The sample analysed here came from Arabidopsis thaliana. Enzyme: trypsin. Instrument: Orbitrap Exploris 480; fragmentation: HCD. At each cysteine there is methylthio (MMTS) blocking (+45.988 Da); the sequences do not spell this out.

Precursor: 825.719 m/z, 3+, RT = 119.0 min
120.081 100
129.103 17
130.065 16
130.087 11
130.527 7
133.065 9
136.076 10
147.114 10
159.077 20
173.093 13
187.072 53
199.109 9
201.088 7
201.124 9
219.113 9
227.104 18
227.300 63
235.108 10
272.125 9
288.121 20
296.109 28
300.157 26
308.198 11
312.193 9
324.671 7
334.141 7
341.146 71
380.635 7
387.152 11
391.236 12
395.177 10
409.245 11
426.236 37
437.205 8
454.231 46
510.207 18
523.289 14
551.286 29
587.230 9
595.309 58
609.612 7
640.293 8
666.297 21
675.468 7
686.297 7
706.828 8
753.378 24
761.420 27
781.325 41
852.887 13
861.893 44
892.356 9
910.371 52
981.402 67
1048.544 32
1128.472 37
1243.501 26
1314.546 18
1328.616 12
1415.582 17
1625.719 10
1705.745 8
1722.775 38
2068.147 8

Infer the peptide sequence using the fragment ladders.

The neutral mass is 2474.135 Da for the 3+ precursor at m/z 825.719.

y series, C-terminal residue first, counted from water plus a proton (19.018):
y1 147.114: +128.096 = K
y2 296.109: +148.995 = C(+45.99)
y3 395.177: +99.068 = V
y4 510.207: +115.030 = D
y? 666.297: +156.090 = a gap that fits R, or G + V (order open)
y? 781.325: +115.028 = D
y? 910.371: +129.046 = E
y? 981.402: +71.031 = A
y? 1128.472: +147.070 = F
y? 1243.501: +115.029 = D
y? 1314.546: +71.045 = A
y? 1415.582: +101.036 = T
y? 1625.719: +210.137 = a gap that fits L/I + P (order open)
y? 1722.775: +97.056 = P
From the final y ion to the full peptide (MH+): 752.37 = a gap of unknown composition

The b series is read from the N-terminus and starts from a proton (1.007):
b? 187.072: +186.065 = a gap that fits W, or A + D, or E + G (order open)
b? 300.157: +113.085 = L/I
b? 640.293: +340.136 = a gap of unknown composition
b? 753.378: +113.085 = L/I

Combined: [186.065 Da]L[340.136 Da]LP[210.137 Da]TADFAED[156.090 Da]DVCK. These steps give only the mass of each gap. Each L may be isoleucine.

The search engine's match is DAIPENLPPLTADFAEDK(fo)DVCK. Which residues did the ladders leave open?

- DA: calculated 186.064, observed 186.065
- PEN: calculated 340.138, observed 340.136
- PL: calculated 210.137, observed 210.137
- K(fo): calculated 156.090, observed 156.090
Its calculated mass is 2474.135 Da, and the precursor gives 2474.135.

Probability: 90%
Ion assignments:
120.081: F immonium
129.103: y1-H2O
130.087: y1-NH3
147.114: y1
159.077: a2
173.093: int(TA)
187.072: b2
199.109: int(PE-CO)
201.088: int(AE)
219.113: int(FA)
227.104: int(PE)
272.125: int(DK(fo))
288.121: int(TAD)
296.109: y2
300.157: b3
308.198: int(LPP)
312.193: int(PLT)
334.141: int(ADF)
341.146: int(PEN)
387.152: int(DK(fo)D)
395.177: y3
409.245: int(PPLT)
454.231: int(IPEN)
510.207: y4
551.286: int(PENLP)
595.309: int(PPLTAD)
640.293: b6
666.297: y5
753.378: b7
781.325: y6
852.887: y15-H2O++
861.893: y15++
892.356: y7-H2O
910.371: y7
981.402: y8
1128.472: y9
1243.501: y10
1314.546: y11
1415.582: y12
1625.719: y14
1705.745: y15-NH3
1722.775: y15